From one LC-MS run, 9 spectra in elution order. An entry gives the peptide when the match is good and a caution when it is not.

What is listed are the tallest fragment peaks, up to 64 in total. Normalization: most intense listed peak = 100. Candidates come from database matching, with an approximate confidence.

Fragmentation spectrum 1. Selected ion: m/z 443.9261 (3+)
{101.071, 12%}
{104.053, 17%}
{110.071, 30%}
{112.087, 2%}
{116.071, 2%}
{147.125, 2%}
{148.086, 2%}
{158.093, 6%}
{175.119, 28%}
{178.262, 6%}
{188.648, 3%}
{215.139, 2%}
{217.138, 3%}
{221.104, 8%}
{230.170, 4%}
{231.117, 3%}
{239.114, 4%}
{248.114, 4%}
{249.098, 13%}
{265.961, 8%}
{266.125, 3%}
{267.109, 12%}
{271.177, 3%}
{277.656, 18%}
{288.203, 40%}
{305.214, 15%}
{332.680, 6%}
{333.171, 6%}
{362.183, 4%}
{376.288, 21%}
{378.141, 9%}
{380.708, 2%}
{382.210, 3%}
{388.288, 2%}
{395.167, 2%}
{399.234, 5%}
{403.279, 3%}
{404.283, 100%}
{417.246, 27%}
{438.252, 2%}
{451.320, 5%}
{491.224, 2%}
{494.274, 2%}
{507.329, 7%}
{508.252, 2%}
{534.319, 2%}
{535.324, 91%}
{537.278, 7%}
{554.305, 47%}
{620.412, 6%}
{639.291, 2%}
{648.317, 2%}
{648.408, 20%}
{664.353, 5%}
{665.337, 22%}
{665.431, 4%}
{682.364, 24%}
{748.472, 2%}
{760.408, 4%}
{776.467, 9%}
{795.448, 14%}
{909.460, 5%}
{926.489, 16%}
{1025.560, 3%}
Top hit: (tmtpro)-VMLQHELR, 0.99
Annotation: 101.071 is Q immonium; 104.053 is M immonium; 110.071 is H immonium; 112.087 is R-17 immonium; 158.093 is y1-17; 175.119 is y1; 239.114 is internal-HE-28; 249.098 is internal-HE-18; 266.125 is internal-QH; 267.109 is internal-HE; 271.177 is y2-17; 277.656 is y4^2+; 288.203 is y2; 305.214 is whole tag; 332.680 is y5-18^2+; 333.171 is y5-17^2+; 376.288 is a1; 395.167 is internal-QHE; 399.234 is y3-18; 404.283 is b1; 417.246 is y3; 438.252 is precursor-17^3+; 507.329 is a2; 508.252 is internal-LQHE; 535.324 is b2; 537.278 is y4-17; 554.305 is y4; 620.412 is a3; 648.408 is b3; 664.353 is y5-18; 665.337 is y5-17; 682.364 is y5; 748.472 is a4; 776.467 is b4; 795.448 is y6; 909.460 is y7-17; 926.489 is y7

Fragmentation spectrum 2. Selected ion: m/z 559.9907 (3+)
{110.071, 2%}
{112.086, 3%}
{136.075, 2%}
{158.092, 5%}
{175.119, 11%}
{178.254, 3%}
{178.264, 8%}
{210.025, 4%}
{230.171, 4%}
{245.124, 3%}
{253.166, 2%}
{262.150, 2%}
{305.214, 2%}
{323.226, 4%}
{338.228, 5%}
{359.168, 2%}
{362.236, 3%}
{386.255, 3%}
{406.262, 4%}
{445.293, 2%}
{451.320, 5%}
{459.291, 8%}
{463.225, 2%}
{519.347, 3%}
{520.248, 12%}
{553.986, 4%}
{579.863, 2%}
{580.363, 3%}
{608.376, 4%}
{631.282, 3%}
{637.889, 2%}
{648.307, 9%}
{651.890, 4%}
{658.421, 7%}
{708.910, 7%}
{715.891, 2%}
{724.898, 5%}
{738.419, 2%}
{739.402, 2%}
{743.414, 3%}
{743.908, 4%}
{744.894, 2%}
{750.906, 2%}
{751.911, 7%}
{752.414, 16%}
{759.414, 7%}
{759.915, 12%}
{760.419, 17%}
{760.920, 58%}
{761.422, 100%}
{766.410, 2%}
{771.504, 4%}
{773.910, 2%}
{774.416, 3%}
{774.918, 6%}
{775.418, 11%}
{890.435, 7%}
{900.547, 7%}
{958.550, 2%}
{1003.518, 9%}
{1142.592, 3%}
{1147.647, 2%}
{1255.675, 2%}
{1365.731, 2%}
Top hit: (tmtpro)-TIRLELQGSNSR, 0.99
Annotation: 112.086 is R-17 immonium; 158.092 is y1-17; 175.119 is y1; 245.124 is y2-17; 262.150 is y2; 305.214 is whole tag; 338.228 is b3^2+; 359.168 is y3-17; 386.255 is b4-17^2+; 406.262 is b1; 459.291 is b5^2+; 463.225 is y4; 519.347 is b2; 520.248 is y5; 553.986 is precursor-18^3+; 579.863 is b7^2+; 580.363 is b7^2+ iso1; 608.376 is b8^2+; 631.282 is y6-17; 648.307 is y6; 651.890 is b9^2+; 658.421 is b3-17; 708.910 is b10^2+; 743.908 is b11-17^2+; 771.504 is b4-17; 890.435 is y8; 900.547 is b5-17; 1003.518 is y9; 1142.592 is y10-17; 1255.675 is y11-17

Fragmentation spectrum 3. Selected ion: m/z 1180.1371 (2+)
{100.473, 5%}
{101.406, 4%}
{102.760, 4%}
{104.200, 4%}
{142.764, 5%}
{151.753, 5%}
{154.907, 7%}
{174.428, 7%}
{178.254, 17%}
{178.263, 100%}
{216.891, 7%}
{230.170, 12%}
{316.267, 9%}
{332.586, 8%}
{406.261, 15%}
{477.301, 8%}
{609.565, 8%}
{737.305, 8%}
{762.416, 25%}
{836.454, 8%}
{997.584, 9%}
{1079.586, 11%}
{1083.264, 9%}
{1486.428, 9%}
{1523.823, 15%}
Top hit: (tmtpro)-TAPFDSRFPNQNQTK(tmtpro), 0.90
Annotation: 406.261 is b1; 477.301 is b2; 762.416 is y10^2+; 836.454 is b5; 1079.586 is b7; 1523.823 is y10

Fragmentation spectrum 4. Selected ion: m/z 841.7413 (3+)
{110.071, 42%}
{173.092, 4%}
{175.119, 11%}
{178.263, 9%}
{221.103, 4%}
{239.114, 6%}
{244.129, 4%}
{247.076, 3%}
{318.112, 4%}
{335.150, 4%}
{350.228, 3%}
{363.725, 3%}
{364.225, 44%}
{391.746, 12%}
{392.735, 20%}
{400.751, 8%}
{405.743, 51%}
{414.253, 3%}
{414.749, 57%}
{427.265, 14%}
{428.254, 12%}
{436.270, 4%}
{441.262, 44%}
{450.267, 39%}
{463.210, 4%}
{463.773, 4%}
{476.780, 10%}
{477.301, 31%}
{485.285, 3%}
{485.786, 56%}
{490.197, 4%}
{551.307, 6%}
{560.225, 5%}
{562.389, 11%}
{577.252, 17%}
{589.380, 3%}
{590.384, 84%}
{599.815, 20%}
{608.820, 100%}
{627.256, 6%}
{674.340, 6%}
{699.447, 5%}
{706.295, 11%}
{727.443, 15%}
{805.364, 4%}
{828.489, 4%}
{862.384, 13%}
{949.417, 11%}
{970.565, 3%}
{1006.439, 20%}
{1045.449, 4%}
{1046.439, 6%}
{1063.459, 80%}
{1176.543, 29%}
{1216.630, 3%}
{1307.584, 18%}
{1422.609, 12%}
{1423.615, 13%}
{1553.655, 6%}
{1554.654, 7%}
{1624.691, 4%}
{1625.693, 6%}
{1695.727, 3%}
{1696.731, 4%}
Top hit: (tmtpro)-TAIHTAAMDMLGGSGVENQC(cam)R, 0.99
Annotation: 110.071 is H immonium; 173.092 is internal-TA; 175.119 is y1; 221.103 is internal-HT-18; 239.114 is internal-HT; 244.129 is internal-TAA; 247.076 is internal-MD; 318.112 is internal-AMD; 335.150 is y2; 364.225 is b4^2+; 405.743 is b5-18^2+; 414.749 is b5^2+; 441.262 is b6-18^2+; 450.267 is b6^2+; 463.210 is y3; 476.780 is b7-18^2+; 477.301 is b2; 485.786 is b7^2+; 551.307 is b8^2+; 560.225 is y4-17; 562.389 is a3; 577.252 is y4; 590.384 is b3; 599.815 is b9-18^2+; 608.820 is b9^2+; 674.340 is b10^2+; 699.447 is a4; 706.295 is y5; 727.443 is b4; 805.364 is y6; 828.489 is b5; 862.384 is y7; 949.417 is y8; 970.565 is b7; 1006.439 is y9; 1045.449 is y10-18; 1046.439 is y10-17; 1063.459 is y10; 1176.543 is y11; 1216.630 is b9; 1307.584 is y12; 1422.609 is y13; 1423.615 is y13 iso1; 1553.655 is y14; 1554.654 is y14 iso1; 1624.691 is y15; 1625.693 is y15 iso1; 1695.727 is y16; 1696.731 is y16 iso1

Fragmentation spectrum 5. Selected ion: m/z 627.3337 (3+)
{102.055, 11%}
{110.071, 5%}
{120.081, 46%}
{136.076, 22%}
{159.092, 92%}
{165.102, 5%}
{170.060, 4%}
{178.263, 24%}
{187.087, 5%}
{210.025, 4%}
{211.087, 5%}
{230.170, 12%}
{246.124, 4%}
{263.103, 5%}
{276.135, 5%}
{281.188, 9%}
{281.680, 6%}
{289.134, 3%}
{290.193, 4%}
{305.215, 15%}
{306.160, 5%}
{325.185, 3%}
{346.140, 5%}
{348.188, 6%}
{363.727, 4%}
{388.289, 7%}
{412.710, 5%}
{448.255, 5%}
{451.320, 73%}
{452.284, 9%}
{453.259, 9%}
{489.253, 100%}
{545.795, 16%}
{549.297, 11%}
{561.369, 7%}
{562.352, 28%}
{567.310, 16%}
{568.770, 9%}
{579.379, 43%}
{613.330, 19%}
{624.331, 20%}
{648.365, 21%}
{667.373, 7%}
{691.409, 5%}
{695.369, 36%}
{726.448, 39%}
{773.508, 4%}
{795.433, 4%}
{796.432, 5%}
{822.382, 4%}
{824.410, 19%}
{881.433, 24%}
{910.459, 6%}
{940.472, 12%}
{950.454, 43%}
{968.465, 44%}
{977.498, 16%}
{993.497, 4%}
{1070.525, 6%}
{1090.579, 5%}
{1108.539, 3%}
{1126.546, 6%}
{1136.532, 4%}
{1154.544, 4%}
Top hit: (tmtpro)-FDGAEGSWFQK(tmtpro), 0.99
Annotation: 102.055 is E immonium; 120.081 is F immonium; 159.092 is W immonium; 276.135 is internal-FQ; 281.680 is y2-17^2+; 290.193 is y2^2+; 305.215 is whole tag; 363.727 is y3^2+; 448.255 is y4-17^2+; 451.320 is y1; 452.284 is b1; 549.297 is b2-18; 561.369 is y2-18; 562.352 is y2-17; 567.310 is b2; 579.379 is y2; 624.331 is b3; 667.373 is a4; 695.369 is b4; 726.448 is y3; 824.410 is b5; 881.433 is b6; 940.472 is a7; 950.454 is b7-18; 968.465 is b7; 1126.546 is a8; 1136.532 is b8-18; 1154.544 is b8

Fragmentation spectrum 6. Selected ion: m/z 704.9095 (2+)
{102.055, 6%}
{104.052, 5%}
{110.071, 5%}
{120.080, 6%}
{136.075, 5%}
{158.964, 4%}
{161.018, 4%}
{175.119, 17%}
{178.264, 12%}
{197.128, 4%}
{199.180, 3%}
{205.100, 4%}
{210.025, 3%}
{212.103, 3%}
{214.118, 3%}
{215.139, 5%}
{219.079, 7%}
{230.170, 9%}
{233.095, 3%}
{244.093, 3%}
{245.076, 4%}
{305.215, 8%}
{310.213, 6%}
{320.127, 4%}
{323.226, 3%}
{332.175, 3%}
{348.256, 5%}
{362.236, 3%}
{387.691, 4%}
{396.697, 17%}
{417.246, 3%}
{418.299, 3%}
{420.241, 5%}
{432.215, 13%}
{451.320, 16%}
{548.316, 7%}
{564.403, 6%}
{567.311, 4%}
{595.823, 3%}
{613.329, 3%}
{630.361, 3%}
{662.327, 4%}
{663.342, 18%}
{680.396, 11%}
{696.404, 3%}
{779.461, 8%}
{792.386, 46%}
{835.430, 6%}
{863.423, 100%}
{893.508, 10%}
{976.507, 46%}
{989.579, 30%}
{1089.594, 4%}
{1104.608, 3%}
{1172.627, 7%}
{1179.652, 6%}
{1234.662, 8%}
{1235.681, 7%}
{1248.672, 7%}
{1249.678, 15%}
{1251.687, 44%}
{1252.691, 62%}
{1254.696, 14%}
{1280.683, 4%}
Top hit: (tmtpro)-DFLVNVLER, 0.90
Annotation: 102.055 is E immonium; 120.080 is F immonium; 175.119 is y1; 305.215 is whole tag; 417.246 is y3; 420.241 is b1; 567.311 is b2; 613.329 is y5-17; 630.361 is y5; 680.396 is b3; 696.404 is precursor-17^2+; 779.461 is b4; 893.508 is b5; 989.579 is y8

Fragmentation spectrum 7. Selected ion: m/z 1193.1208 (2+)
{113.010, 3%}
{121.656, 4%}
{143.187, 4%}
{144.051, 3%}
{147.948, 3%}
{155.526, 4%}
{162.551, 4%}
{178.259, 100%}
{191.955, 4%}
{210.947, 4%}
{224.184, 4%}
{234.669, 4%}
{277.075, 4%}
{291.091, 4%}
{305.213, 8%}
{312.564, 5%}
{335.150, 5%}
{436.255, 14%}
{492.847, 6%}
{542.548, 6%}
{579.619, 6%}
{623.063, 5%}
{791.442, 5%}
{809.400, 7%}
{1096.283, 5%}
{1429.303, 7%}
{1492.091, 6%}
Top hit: (tmtpro)-MLQNLSASEGQLVVFEC(cam)R, 0.60
Annotation: 305.213 is whole tag; 335.150 is y2; 436.255 is b1; 791.442 is b4; 809.400 is y6

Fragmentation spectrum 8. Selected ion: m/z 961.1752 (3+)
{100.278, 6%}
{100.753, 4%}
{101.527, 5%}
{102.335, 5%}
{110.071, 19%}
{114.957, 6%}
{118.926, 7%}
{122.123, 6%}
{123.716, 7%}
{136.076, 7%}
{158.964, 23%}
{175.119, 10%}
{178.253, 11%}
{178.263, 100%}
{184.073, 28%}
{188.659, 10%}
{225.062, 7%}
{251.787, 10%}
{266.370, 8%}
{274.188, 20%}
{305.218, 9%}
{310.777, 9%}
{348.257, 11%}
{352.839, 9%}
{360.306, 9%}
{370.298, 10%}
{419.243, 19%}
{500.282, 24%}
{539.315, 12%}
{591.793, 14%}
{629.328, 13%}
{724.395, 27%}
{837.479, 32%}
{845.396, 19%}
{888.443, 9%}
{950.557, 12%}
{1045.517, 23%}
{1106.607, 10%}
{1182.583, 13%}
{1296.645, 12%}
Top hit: (tmtpro)-AYGAGLLSSYGELLHSLSEEPEVR, 0.90
Annotation: 110.071 is H immonium; 136.076 is Y immonium; 175.119 is y1; 274.188 is y2; 348.257 is a1; 500.282 is y4; 539.315 is b2; 591.793 is y10^2+; 629.328 is y5; 724.395 is b5; 837.479 is b6; 845.396 is y7; 950.557 is b7; 1045.517 is y9; 1106.607 is b9-18; 1182.583 is y10

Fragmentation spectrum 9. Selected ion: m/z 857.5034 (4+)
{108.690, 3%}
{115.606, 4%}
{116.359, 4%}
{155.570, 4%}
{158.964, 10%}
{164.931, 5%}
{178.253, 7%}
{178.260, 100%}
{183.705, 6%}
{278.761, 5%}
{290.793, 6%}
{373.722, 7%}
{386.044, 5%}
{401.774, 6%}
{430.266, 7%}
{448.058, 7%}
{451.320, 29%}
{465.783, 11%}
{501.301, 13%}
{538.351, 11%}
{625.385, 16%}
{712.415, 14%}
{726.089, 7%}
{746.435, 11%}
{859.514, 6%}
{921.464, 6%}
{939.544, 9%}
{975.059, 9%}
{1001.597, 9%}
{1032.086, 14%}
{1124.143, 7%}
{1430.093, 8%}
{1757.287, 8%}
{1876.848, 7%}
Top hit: (tmtpro)-QEALLAAISEK(tmtpro)DANIALLELSSSK(tmtpro), 0.90
Annotation: 451.320 is y1; 538.351 is y2; 625.385 is y3; 712.415 is y4; 746.435 is b4; 859.514 is b5; 939.544 is b12^2+; 975.059 is b13^2+; 1001.597 is b7; 1032.086 is b14^2+; 1124.143 is b16^2+

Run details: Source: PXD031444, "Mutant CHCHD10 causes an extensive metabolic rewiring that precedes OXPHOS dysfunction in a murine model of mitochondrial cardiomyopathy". The sample analysed here came from Mus musculus. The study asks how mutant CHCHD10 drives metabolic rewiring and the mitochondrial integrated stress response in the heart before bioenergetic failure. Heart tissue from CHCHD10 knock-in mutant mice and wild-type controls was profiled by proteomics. Experimental condition: material: heart. For digestion, trypsin was used. MS instrument: Orbitrap Fusion Lumos | fragmentation: HCD.